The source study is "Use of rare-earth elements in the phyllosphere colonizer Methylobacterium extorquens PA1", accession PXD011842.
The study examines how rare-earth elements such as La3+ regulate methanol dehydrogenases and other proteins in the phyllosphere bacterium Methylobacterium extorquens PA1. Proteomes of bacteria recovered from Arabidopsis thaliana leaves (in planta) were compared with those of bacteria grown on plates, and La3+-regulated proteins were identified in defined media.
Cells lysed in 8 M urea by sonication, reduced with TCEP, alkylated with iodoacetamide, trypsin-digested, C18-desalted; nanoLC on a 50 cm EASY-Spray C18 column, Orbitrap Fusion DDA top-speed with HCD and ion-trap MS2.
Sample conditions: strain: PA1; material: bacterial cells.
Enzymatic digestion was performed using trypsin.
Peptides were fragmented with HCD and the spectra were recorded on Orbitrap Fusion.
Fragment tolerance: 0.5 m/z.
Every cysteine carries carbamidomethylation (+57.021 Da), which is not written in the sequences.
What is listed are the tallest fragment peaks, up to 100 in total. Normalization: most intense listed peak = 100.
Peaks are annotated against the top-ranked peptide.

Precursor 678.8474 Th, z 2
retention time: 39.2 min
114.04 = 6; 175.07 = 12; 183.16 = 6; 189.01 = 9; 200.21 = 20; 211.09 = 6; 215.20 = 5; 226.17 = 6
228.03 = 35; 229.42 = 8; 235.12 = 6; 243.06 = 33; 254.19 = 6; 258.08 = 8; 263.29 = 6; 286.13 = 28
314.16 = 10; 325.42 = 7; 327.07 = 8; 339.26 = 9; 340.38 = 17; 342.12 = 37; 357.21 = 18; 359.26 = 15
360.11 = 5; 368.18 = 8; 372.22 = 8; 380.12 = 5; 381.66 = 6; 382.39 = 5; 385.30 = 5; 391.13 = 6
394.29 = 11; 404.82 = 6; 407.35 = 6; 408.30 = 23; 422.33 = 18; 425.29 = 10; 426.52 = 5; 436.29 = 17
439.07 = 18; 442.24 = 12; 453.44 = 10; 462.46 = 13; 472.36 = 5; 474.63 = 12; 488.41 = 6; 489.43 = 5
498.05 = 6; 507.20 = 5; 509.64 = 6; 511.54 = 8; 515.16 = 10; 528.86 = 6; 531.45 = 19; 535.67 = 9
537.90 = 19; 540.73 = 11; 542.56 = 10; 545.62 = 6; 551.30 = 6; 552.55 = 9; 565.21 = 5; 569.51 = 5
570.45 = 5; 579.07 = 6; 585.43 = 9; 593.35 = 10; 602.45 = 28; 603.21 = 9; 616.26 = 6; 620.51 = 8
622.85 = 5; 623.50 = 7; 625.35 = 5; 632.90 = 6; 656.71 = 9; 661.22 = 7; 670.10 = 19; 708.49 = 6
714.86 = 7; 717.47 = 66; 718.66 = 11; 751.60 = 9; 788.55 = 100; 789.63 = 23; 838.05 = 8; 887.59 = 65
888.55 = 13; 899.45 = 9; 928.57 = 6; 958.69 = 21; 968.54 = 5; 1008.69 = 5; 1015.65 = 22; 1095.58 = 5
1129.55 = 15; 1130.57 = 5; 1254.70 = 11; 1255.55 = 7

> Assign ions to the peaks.
- y8, 788.55
- y7, 717.47
- y9, 887.59
- b3, 342.12
- y6, 602.45
- y8 iso1, 789.63
- y11, 1015.65
- y10, 958.69
- a2, 200.21
- p-18^2+, 670.10
- y5, 531.45
- y3 or y7^2+, 359.26
- y12, 1129.55
- y9 iso1, 888.55
- y7 iso1, 718.66
- b5-17, 453.44
- y6-17, 585.43
- b7-17, 623.50
- b4-17, 382.39
- y12 iso1, 1130.57
- b6, 569.51

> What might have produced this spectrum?
#1 LNNGAVADAGDIAR 99%

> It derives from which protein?
3-mercaptopyruvate sulfurtransferase (sseA, A0A2N9ARF7), residues 149 to 162.

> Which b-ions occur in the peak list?
b3 and b6.